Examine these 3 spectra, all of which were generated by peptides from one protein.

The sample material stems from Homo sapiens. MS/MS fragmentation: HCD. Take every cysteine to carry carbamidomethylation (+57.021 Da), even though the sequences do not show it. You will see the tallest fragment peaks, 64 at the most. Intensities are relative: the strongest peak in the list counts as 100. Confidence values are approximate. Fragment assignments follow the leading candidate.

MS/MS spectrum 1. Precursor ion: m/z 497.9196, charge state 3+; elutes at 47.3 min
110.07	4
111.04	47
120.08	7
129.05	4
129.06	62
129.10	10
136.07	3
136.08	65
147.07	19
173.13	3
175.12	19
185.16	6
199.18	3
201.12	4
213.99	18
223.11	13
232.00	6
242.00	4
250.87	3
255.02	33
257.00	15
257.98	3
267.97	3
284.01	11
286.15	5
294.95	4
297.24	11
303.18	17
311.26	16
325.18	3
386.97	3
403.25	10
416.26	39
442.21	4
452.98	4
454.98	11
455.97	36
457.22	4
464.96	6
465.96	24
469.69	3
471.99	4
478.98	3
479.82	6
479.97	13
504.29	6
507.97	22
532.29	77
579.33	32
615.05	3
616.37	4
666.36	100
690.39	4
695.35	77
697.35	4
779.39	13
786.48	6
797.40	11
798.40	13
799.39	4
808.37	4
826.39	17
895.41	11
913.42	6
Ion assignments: 175.12 -> y1 +R, 303.18 -> y2 +Q, 416.26 -> y3 +L, 579.33 -> y4 +Y, 666.36 -> y5 +S, 797.40 -> y6 +M, 403.25 -> b3 +RVF, 532.29 -> b4 +E, 695.35 -> b5 +Y, 826.39 -> b6 +M, 913.42 -> b7 +S, 457.22 -> b7^2, 286.15 -> y2-NH3, 779.39 -> y6-H2O, 120.08 -> b2-NH3^2, 895.41 -> b7-H2O, 504.29 -> a4, 798.40 -> a6, 136.08 -> imm(Y)
Suggested sequence: RVFEYMSYLQR
Certainty: 0.99

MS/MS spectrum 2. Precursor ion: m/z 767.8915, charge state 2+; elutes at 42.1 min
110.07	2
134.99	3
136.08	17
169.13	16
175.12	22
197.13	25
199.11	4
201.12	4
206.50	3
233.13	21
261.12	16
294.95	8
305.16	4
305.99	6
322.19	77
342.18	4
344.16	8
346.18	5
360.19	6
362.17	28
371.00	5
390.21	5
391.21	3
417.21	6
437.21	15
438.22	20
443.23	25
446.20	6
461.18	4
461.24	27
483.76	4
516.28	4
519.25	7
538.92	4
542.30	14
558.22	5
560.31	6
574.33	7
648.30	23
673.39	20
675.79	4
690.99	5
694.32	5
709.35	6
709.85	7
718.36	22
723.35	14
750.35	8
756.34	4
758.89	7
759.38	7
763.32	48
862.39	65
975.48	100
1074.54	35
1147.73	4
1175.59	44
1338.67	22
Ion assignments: 175.12 -> y1 +R, 390.21 -> y3 +SQ, 519.25 -> y4 +E, 648.30 -> y5 +E, 763.32 -> y6 +D, 862.39 -> y7 +V, 975.48 -> y8 +L, 1074.54 -> y9 +V, 1175.59 -> y10 +T, 1338.67 -> y11 +Y, 718.36 -> y12^2 +P, 197.13 -> b2 +VP, 360.19 -> b3 +Y, 461.24 -> b4 +T, 560.31 -> b5 +V, 673.39 -> b6 +L, 709.35 -> y12-H2O^2, 709.85 -> y12-NH3^2, 342.18 -> b3-H2O, 443.23 -> b4-H2O, 542.30 -> b5-H2O, 169.13 -> a2, 758.89 -> parent-H2O^2, 759.38 -> parent-NH3^2, 201.12 -> internal TV, 233.13 -> internal PY-CO, 261.12 -> internal PY, 344.16 -> internal PYT-H2O, 362.17 -> internal PYT, 136.08 -> imm(Y)
Suggested sequence: VPYTVLVDEESQR
Certainty: 0.99

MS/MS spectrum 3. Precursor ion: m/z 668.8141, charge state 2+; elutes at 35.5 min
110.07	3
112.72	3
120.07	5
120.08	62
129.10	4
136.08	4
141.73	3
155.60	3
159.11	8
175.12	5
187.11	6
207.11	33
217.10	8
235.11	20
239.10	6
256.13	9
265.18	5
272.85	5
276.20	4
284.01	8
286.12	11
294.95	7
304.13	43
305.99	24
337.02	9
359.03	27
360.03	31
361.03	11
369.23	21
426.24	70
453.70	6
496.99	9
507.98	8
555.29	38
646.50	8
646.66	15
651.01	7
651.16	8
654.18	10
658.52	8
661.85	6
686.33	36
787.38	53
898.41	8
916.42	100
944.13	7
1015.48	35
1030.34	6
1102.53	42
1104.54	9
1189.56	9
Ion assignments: 175.12 -> y1 +R, 369.23 -> y3 +PP, 426.24 -> y4 +G, 555.29 -> y5 +E, 686.33 -> y6 +M, 787.38 -> y7 +T, 916.42 -> y8 +E, 1015.48 -> y9 +V, 1102.53 -> y10 +S, 1189.56 -> y11 +S, 235.11 -> b2 +FS, 898.41 -> y8-H2O, 217.10 -> b2-H2O, 304.13 -> b3-H2O, 207.11 -> a2, 159.11 -> internal SV-CO, 187.11 -> internal SV, 120.08 -> imm(F)
Suggested sequence: FSSVETMEGPPR
Certainty: 0.99

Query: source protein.
Zinc finger protein 581 (ZNF581, Q9P0T4).

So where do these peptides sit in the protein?
FSSVETMEGPPR (14-25), VPYTVLVDEESQR (61-73), RVFEYMSYLQR (94-104).

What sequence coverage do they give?
Sequence coverage: 36/197 residues, 18%.